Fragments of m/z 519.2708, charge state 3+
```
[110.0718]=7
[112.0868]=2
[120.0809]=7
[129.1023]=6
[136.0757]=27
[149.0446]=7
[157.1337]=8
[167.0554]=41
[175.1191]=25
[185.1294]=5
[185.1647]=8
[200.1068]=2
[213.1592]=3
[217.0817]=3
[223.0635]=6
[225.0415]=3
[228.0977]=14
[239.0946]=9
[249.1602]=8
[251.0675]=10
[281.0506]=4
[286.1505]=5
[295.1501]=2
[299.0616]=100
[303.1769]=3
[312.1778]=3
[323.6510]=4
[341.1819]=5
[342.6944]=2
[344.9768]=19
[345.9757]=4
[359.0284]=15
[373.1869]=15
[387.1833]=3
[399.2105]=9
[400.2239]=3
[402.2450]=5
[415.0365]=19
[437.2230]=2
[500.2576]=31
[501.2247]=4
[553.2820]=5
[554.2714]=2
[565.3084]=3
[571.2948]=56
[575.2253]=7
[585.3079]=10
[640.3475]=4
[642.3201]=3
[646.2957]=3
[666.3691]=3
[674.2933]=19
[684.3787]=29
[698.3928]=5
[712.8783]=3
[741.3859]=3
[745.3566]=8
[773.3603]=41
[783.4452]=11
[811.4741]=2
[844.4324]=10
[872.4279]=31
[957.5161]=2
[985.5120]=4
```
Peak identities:
mz,ion
175.1191,y(1) +R
312.1778,y(2) +H
399.2105,y(3) +S
200.1068,y(3)^2
500.2576,y(4) +T
571.2948,y(5) +A
286.1505,y(5)^2
684.3787,y(6) +I
342.6944,y(6)^2
783.4452,y(7) +V
712.8783,y(13)^2
575.2253,b(5)
674.2933,b(6) +V
773.3603,b(7) +V
387.1833,b(7)^2
872.4279,b(8) +V
985.5120,b(9) +I
295.1501,y(2)-NH3
553.2820,y(5)-H2O
554.2714,y(5)-NH3
666.3691,y(6)-H2O
646.2957,a(6)
844.4324,a(8)
957.5161,a(9)
157.1337,IA-CO internal
185.1294,IA internal
185.1647,VI-CO internal
213.1592,VI internal
110.0718,immonium H
112.0868,immonium R-NH3
Shortlist:
1. MGDRDVVVIATSHR | secure
PTMs: none; Formula: C64H110N22O21S; Calculated mass: 1554.7937 Da; Matched intensity: 47%; Source protein: Uncharacterized protein (MXAN_4466, Q1D3Y6)

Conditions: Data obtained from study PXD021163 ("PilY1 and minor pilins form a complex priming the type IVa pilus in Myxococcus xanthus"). The sample comes from Myxococcus xanthus DK 1622. Experimental condition: strain: DK1622 derivative. The protease here was trypsin. What were the spectra measured on? Q Exactive.